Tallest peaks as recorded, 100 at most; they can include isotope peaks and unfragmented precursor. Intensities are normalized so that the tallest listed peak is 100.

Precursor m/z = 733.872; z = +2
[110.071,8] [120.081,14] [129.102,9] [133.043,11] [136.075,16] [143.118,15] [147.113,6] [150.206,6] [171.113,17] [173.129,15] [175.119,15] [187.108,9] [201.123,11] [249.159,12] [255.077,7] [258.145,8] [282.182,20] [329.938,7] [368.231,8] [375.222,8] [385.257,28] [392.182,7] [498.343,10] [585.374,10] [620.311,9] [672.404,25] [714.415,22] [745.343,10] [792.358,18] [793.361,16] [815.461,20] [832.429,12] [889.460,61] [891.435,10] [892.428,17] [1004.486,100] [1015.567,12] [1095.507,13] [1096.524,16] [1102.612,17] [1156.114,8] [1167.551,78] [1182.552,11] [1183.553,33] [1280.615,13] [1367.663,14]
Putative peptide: VSLYDGC[+57.0215]SSLPIR
Probability correct: 99%
Protein match: Glycosyltransferase family protein (TGME49_266320, S8EZ51)
Location: 526-538
Observed mass: 1465.729 Da
Assignments:
y1	175.119
y3	385.257
y4	498.343
y5	585.374
y6	672.404
y7	832.429
y8	889.460
y9	1004.486
y10	1167.551
y12	1367.663
b2	187.108
y3-NH3	368.231
b3-H2O	282.182
int. SL-CO	173.129
int. SL	201.123
int. LYD	392.182
imm. C(cam)	133.043
imm. Y	136.075

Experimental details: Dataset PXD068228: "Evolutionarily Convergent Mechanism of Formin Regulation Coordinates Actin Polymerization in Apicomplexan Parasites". The sample under study is from Toxoplasma gondii ME49. Recorded for this sample: strain: ME49; extract: in-gel tryptic digest. Protease for the digest: trypsin. The experiment used Orbitrap Eclipse as its mass spectrometer.